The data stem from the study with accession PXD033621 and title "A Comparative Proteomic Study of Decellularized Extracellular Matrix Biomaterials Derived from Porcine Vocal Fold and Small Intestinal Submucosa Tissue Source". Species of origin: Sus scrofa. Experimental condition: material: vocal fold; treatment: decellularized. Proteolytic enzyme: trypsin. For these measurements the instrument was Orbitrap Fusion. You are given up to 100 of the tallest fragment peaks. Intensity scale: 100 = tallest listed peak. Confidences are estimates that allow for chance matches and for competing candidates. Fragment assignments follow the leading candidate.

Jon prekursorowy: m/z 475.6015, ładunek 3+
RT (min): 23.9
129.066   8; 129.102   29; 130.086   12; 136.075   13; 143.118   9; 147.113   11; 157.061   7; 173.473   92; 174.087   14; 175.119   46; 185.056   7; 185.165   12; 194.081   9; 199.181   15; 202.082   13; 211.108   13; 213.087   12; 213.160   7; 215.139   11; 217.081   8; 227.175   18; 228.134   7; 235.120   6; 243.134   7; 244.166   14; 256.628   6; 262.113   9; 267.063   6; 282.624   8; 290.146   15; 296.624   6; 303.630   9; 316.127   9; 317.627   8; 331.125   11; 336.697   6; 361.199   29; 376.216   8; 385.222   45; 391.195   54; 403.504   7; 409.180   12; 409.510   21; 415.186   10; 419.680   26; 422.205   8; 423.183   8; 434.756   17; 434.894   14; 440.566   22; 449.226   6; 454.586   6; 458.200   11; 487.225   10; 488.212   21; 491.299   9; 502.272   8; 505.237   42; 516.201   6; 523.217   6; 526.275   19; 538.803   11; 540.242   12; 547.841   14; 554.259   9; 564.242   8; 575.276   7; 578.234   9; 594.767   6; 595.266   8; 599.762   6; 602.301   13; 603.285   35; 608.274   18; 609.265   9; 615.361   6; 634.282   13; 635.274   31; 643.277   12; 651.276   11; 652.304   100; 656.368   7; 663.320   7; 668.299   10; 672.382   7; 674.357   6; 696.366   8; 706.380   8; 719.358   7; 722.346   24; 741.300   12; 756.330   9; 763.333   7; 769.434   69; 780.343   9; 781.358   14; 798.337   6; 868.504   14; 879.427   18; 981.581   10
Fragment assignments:
y1 +K: 147.113
y2 +P: 244.166
y5 +HKY: 672.382
y5++: 336.697
y6 +P: 769.434
y6++: 385.222
y7 +V: 868.504
y7++: 434.756
y8 +I: 981.581
y8++: 491.299
y9++ +I: 547.841
b2 +NS: 202.082
b3 +E: 331.125
b6 +IIV: 656.368
y1-H2O: 129.102
y1-NH3: 130.086
b2-NH3: 185.056
a2: 174.087
immonium Y: 136.075
Sequence: NSEIIVPHKYPK 99%
PTMs: none
Monoisotopic mass: 1423.7823 Da
Matched intensity: 21%
Bond coverage: 8 of 11
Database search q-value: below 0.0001
Observed mass: 1423.783 Da
Residues the ladder does not order: N1-S2, H8-Y10